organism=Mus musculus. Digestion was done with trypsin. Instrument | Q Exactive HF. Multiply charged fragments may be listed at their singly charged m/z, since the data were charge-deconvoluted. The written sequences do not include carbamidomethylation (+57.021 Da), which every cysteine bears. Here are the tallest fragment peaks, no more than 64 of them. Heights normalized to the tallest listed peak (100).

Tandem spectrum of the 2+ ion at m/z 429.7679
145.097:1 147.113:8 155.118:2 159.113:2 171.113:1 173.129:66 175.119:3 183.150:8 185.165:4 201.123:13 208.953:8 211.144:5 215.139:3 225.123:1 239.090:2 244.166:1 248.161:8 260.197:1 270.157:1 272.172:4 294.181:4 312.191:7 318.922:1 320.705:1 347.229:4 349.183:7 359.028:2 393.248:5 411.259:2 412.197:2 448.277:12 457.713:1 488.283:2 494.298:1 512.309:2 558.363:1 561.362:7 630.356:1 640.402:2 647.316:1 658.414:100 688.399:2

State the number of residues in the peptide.
8 residues long.

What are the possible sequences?
TVPLTVTK
Assignment confidence: 0.99
Next best: -

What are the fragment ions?
- y1, 147.11
- a2, 173.13
- internal PL-CO, 183.15
- b2, 201.12
- internal PL, 211.14
- internal LT, 215.14
- y2, 248.16
- internal PLT-H2O, 294.18
- internal PLT, 312.19
- y6-H2O^2, 320.71
- y3, 347.23
- b4-H2O, 393.25
- b4, 411.26
- y4, 448.28
- b5-H2O, 494.30
- b5, 512.31
- y5, 561.36
- y6-H2O, 640.40
- y6, 658.41